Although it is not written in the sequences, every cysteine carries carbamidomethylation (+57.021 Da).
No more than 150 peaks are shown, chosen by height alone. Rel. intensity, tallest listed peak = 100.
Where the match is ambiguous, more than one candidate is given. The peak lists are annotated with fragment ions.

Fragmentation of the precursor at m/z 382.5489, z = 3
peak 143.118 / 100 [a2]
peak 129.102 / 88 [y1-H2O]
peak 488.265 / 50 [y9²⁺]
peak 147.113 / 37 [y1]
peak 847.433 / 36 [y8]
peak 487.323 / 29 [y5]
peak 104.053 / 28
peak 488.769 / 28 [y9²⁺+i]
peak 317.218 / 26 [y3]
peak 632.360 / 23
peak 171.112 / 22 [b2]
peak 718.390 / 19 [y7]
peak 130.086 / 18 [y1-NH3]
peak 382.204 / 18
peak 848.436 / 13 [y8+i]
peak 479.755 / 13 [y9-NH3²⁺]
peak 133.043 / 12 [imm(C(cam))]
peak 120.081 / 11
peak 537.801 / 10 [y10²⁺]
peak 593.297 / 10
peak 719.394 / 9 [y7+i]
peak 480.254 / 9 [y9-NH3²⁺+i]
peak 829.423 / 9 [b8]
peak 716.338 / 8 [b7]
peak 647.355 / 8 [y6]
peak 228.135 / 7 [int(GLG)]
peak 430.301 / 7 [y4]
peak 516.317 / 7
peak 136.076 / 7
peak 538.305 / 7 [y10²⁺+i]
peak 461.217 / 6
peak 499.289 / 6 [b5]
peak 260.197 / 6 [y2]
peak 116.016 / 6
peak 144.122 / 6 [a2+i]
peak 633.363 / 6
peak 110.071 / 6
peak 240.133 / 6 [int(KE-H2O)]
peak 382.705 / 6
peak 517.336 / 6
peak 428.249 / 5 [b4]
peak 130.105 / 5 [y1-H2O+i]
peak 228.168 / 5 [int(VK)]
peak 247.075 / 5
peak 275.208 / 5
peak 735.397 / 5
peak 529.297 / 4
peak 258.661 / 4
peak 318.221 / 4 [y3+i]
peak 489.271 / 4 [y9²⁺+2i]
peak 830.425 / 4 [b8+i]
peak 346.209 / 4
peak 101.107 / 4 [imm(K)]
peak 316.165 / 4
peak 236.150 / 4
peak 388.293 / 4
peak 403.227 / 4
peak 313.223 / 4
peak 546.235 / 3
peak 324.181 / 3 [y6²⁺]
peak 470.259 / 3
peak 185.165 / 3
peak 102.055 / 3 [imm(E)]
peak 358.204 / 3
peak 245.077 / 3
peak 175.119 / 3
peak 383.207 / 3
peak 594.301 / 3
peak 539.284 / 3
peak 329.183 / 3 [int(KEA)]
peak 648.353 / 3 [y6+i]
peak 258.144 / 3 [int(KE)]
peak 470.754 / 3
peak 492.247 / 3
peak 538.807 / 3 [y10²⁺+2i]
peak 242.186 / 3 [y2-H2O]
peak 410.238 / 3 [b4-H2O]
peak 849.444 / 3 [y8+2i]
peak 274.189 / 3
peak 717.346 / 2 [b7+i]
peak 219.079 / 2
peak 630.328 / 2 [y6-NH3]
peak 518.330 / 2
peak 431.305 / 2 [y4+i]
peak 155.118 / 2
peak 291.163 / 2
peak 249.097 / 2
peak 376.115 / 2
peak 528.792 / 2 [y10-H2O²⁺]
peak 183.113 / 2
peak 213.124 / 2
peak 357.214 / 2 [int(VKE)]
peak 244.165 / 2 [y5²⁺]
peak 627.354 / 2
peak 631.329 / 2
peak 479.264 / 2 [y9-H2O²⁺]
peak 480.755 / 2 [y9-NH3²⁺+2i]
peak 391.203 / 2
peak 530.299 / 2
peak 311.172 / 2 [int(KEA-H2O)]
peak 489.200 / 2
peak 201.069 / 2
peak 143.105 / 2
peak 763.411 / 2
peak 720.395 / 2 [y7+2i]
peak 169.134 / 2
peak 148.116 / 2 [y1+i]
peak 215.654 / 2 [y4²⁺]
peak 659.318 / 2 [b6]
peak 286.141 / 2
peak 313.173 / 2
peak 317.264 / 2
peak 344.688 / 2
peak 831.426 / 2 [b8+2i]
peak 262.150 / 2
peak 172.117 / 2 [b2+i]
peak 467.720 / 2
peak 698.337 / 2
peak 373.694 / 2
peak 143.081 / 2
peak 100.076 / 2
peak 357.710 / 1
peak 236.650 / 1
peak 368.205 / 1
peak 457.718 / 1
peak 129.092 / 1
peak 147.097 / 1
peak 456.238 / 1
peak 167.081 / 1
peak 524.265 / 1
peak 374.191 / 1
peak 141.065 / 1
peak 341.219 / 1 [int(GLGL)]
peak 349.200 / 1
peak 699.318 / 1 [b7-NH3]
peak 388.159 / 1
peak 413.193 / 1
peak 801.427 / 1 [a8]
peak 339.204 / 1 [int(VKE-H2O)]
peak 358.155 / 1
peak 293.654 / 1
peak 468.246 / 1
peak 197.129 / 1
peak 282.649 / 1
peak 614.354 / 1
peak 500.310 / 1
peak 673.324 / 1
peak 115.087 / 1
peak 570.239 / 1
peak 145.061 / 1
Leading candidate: AVKEACGLGLK [confident, 99%]
Elemental formula: C49H88N14O15S
Precursor error: -2.2 ppm
Share of listed intensity explained: 69%
Bond coverage: 10 of 10
Observed mass: 1144.625 Da

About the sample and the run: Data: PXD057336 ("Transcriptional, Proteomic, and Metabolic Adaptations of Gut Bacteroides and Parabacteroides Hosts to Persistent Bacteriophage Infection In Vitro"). The peptides come from proteins digested with trypsin. Spectra from Orbitrap Exploris 480, fragmentation method HCD.